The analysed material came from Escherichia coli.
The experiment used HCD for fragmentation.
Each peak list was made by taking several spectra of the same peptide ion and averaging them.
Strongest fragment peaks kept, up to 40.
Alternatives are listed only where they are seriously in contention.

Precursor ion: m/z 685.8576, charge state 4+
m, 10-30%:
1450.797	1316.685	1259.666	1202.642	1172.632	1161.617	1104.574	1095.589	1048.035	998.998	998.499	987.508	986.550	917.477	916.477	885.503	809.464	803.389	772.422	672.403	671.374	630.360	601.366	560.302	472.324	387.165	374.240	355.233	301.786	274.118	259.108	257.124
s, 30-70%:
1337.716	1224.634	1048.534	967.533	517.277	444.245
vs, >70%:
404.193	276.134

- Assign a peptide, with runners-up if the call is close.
  FQQIIVM(+15.99)DNGQIIEQGTHAELLAR 0.99

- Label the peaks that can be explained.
  * 404.193 = b3
* 276.134 = b2
* 1224.634 = y11
* 1337.716 = y12
* 517.277 = b4
* 967.533 = y9
* 1095.589 = y10
* 259.108 = b2-NH3
* 1450.797 = y13
* 672.403 = y6
* 630.360 = b5
* 472.324 = y4
* 355.233 = int(QII)
* 809.464 = y7
* 601.366 = y5
* 387.165 = b3-NH3
* 257.124 = int(QQ)

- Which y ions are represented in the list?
  y4, y5, y6, y7, y9, y10, y11, y12 and y13.

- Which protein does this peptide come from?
  Glutathione/L-cysteine transport system ATP-binding/permease protein CydC (cydC, P23886), residues 539 to 562.